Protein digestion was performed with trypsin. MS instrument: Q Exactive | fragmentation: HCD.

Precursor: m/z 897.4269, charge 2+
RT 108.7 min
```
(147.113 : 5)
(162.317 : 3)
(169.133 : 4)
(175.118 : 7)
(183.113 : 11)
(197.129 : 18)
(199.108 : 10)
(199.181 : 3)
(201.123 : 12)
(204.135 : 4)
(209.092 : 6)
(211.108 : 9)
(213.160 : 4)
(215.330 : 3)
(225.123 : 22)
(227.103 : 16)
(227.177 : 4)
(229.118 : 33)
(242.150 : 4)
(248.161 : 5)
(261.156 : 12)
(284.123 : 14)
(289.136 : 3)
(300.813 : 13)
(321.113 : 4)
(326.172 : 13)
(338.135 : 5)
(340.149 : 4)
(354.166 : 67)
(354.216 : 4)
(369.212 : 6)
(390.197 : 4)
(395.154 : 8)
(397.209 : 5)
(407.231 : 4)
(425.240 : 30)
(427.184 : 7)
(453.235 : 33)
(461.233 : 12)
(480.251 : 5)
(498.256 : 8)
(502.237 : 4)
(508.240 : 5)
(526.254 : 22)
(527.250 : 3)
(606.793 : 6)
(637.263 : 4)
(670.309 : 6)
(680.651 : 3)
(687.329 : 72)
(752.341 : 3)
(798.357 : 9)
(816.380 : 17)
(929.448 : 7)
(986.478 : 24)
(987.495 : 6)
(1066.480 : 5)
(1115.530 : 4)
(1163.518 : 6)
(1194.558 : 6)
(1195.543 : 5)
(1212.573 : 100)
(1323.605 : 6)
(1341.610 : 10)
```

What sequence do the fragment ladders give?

Taking the precursor at m/z 897.4269 with its charge of 2+, we get a neutral mass of 1792.839 Da.

y ions: C-terminus first, starting mass water plus a proton (19.018):
y1 147.113: +128.095 = K
y2 261.156: +114.043 = N
y3 390.197: +129.041 = E
y4 461.233: +71.036 = A
y6 687.329: +226.096 = possibly E + P
y7 816.380: +129.051 = E
y8 929.448: +113.068 = L/I
y9 986.478: +57.030 = G
y10 1115.530: +129.052 = E
y11 1212.573: +97.043 = P
y12 1341.610: +129.037 = E
Going from the last y ion to the whole peptide (MH+): 452.24 = residues not identified by this step

b series (read from the N-terminus; start 1.007, a proton):
b ion 225.123: +224.116 = residues not identified by this step
b ion 354.166: +129.043 = E
b ion 453.235: +99.069 = V

From these steps alone: [224.116]EVEPEGLE[226.096]AENK. L = Leu or Ile.

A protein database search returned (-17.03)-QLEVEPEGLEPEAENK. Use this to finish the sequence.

Gap 224.116 -> (-17.03)-QL (224.116)
Gap 226.096 -> PE (226.095)
Its calculated mass is 1792.837 Da, and the precursor gives 1792.839.

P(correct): 99%
Explained peaks: 147.113 y1+ | 197.129 a2+ | 199.108 internal EP-CO | 201.123 internal EV-CO | 209.092 internal EP-H2O | 211.108 internal EV-H2O | 225.123 b2+ | 227.103 internal EP | 229.118 internal EV | 261.156 y2+ | 284.123 internal PEG | 326.172 a3+ | 354.166 b3+ | 390.197 y3+ | 397.209 internal PEGL | 425.240 a4+ | 427.184 internal EPEA | 453.235 b4+ | 461.233 y4+ | 526.254 internal PEGLE | 606.793 y11++ | 670.309 y6-NH3+ | 687.329 y6+ | 798.357 y7-H2O+ | 816.380 y7+ | 929.448 y8+ | 986.478 y9+ | 1115.530 y10+ | 1194.558 y11-H2O+ | 1195.543 y11-NH3+ | 1212.573 y11+ | 1323.605 y12-H2O+ | 1341.610 y12+